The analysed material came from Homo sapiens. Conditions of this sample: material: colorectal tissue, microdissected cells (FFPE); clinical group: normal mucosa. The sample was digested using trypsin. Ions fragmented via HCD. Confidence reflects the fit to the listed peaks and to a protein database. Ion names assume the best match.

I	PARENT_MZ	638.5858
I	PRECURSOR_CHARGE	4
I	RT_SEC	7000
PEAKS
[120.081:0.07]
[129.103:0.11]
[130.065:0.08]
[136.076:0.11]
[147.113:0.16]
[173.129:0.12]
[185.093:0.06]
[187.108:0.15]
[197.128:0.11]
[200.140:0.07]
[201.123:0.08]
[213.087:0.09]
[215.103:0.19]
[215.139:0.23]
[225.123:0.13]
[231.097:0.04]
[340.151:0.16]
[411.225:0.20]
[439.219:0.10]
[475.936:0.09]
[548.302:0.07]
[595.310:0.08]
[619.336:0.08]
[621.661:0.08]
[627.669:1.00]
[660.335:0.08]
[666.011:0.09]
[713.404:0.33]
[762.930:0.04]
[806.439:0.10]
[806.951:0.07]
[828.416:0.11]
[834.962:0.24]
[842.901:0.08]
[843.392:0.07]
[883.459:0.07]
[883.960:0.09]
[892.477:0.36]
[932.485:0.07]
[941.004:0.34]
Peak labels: 129.10 [y1-H2O]; 130.07 [y2-NH3²⁺]; 147.11 [y1]; 185.09 [int. DP-CO]; 187.11 [int. SV]; 197.13 [int. VP]; 213.09 [int. DP]; 215.10 [int. DV]; 215.14 [a2]; 225.12 [b2-H2O]; 231.10 [int. TE]; 340.15 [b3-H2O]; 411.23 [int. VVDP]; 439.22 [b4-H2O]; 475.94 [y12³⁺]; 595.31 [y16³⁺]; 627.67 [y17³⁺]; 666.01 [y18³⁺]; 713.40 [y12²⁺]; 762.93 [y13²⁺]; 806.44 [y14²⁺]; 834.96 [y15²⁺]; 883.46 [y16-H2O²⁺]; 883.96 [y16-NH3²⁺]; 892.48 [y16²⁺]; 932.49 [y17-NH3²⁺]; 941.00 [y17²⁺]
Match: ELDVVDPDGSVPVGLRQRNQTEK - very likely, 90%
Precursor error: +4.0 ppm
Intensity explained: 81%
Bonds covered: 8 of 22
Precursor neutral mass: 2550.314 Da